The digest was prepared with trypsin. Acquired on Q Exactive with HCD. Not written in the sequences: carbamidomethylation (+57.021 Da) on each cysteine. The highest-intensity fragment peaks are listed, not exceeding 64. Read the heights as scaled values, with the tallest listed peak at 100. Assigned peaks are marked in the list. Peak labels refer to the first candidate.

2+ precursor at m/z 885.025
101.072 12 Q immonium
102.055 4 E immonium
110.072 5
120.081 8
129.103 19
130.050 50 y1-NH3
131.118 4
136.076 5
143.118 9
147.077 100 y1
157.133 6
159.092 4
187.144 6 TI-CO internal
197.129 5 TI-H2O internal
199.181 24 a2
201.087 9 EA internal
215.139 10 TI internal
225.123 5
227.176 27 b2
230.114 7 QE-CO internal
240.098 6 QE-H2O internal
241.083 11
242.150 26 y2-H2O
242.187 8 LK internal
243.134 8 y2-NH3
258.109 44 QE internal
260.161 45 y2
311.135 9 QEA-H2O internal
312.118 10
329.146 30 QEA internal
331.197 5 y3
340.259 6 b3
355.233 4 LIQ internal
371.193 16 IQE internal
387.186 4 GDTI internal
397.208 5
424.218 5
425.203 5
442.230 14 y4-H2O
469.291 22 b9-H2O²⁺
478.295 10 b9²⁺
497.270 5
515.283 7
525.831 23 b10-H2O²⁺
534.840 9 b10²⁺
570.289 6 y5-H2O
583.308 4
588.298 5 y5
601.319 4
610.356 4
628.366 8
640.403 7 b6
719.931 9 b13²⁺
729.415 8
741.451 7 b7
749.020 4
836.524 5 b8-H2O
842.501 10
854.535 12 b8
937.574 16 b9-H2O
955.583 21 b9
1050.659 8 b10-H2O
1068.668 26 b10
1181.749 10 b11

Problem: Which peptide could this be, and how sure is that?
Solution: ILLKGDTITLIQEALQ
Confidence in the match: 0.99

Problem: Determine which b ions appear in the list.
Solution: b2, b3, b6, b7, b8, b9, b10, b11 and b13.